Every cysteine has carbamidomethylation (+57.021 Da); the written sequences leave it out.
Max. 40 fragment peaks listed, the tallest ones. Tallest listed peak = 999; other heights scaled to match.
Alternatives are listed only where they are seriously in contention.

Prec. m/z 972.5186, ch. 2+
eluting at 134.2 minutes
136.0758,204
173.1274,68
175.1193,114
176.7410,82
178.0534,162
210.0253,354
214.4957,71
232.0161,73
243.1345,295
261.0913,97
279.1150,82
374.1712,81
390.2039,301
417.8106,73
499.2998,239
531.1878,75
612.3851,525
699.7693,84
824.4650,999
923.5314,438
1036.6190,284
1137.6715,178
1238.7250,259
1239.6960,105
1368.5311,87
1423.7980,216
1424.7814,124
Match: LEFMGQTTIVPDLPQVR
P(correct): 0.99
Formula: C87H142N22O26S
Theoretical neutral mass: 1943.0186 Da
Explained intensity: 69%
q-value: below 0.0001
Measured neutral mass: 1943.023 Da
Order not fixed by the main ion series: L1-E2, G5-Q6, P11-D12, P14-V16
Ions assigned:
y7	824.4650
y5	612.3851
y8	923.5314
b3	390.2039
b2	243.1345
y9	1036.6190
y11	1238.7250
y4	499.2998
y13	1423.7980
y10	1137.6715
y1	175.1193
FM internal	279.1150

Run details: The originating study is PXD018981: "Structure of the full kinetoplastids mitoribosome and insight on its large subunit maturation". Organisms in this study: Leishmania tarentolae and Trypanosoma cruzi cruzi. Protease for the digest: trypsin. Run on Q Exactive.